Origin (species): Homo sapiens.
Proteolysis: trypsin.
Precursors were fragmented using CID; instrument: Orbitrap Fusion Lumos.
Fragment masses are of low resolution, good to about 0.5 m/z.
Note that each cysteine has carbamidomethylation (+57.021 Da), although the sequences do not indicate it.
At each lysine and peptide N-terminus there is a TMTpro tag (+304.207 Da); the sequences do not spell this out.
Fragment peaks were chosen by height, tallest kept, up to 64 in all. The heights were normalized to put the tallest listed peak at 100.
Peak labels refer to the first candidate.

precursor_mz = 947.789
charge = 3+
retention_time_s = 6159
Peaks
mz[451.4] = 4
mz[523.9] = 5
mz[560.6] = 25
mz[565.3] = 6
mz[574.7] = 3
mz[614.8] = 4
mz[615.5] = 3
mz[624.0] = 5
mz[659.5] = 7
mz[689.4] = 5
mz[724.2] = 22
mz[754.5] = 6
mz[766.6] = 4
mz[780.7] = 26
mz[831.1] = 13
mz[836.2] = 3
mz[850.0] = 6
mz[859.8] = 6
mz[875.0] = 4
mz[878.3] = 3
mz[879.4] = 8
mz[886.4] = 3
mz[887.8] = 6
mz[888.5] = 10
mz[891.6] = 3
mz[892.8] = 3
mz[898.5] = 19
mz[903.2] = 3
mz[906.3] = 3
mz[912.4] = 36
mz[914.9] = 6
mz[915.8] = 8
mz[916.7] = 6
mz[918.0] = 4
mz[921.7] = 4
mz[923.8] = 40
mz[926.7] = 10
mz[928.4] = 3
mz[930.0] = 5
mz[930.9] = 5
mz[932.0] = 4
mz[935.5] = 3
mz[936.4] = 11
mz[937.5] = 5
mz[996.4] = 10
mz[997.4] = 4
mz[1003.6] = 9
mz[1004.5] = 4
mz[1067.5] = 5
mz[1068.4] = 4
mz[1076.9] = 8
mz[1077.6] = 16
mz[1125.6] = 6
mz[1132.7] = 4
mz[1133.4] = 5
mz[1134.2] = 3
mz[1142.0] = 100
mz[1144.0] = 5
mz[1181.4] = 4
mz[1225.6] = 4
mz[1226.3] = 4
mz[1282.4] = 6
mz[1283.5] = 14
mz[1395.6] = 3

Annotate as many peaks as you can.
- 560.6: y5
- 689.4: y6
- 836.2: y7
- 996.4: y8
- 1067.5: y9
- 1395.6: y12
- 724.2: b10(2+)
- 780.7: b11(2+)
- 831.1: b12(2+)
- 923.8: b14(2+)
- 1003.6: b15(2+)
- 1142.0: b17(2+)
- 997.4: y8 13C
- 1068.4: y9 13C

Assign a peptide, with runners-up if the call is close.
AYHEQLTVAEITNACFEPANQM, probability 99%

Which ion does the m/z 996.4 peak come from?
The ion observed at m/z 996.4 is y8. It represents the last 8 residues (CFEPANQM), charge 1+.

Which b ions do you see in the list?
b10, b11, b12, b14, b15 and b17.

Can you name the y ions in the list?
y5, y6, y7, y8, y9 and y12.